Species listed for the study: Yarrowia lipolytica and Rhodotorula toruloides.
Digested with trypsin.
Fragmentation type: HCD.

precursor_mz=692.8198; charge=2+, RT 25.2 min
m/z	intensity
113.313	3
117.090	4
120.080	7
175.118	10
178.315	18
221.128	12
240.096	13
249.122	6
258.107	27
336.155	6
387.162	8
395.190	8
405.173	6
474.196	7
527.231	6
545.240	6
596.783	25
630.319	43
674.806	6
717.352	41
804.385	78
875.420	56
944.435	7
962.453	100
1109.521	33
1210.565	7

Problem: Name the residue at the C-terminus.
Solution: R, that is, arginine.

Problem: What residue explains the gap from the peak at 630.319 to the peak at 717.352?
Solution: The residue matching the gap of 87.033 is serine (S), residue mass 87.032.

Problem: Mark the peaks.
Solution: imm F = 120.080 | y1 = 175.118 | internal-TF-CO = 221.128 | internal-TF = 249.122 | b3-H2O = 258.107 | internal-STF = 336.155 | b4-H2O = 405.173 | y11-H2O^2 = 596.783 | y5 = 630.319 | y6 = 717.352 | y7 = 804.385 | y8 = 875.420 | y9-H2O = 944.435 | y9 = 962.453 | y10 = 1109.521 | y11 = 1210.565

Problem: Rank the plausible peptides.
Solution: SSTFSASSPQTER [99%]

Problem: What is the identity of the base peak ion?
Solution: m/z 962.453 is identified as y9, representing the last 9 residues (SASSPQTER), charge 1+.

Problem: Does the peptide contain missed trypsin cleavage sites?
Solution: None present.

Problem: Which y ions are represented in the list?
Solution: y1, y5, y6, y7, y8, y9, y10 and y11.